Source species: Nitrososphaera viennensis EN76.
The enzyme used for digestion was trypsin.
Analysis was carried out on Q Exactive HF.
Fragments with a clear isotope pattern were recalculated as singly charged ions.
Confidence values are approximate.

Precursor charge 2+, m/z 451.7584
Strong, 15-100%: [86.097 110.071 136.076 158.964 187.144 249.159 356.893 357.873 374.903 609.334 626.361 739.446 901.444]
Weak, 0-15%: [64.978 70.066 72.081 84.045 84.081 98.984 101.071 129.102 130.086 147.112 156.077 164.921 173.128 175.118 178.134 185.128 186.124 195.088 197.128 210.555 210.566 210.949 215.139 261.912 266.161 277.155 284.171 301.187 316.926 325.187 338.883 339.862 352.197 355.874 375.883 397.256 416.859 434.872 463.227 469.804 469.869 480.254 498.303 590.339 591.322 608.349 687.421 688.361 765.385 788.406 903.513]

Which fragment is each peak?
147.112 is y1 +K, 284.171 is y2 +H, 397.256 is y3 +L, 498.303 is y4 +T, 626.361 is y5 +Q, 739.446 is y6 +L, 277.155 is b2 +YL, 129.102 is y1-H2O, 130.086 is y1-NH3, 266.161 is y2-H2O, 608.349 is y5-H2O, 609.334 is y5-NH3, 249.159 is a2, 187.144 is internal TL-CO, 197.128 is internal TL-H2O, 215.139 is internal TL, 352.197 is internal TLH, 480.254 is internal QTLH, 84.045 is imm. Q-NH3, 84.081 is imm. K-NH3, 86.097 is imm. L/I, 101.071 is imm. Q, 110.071 is imm. H, 136.076 is imm. Y

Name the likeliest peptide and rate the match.
1. YLQTLHK (0.99)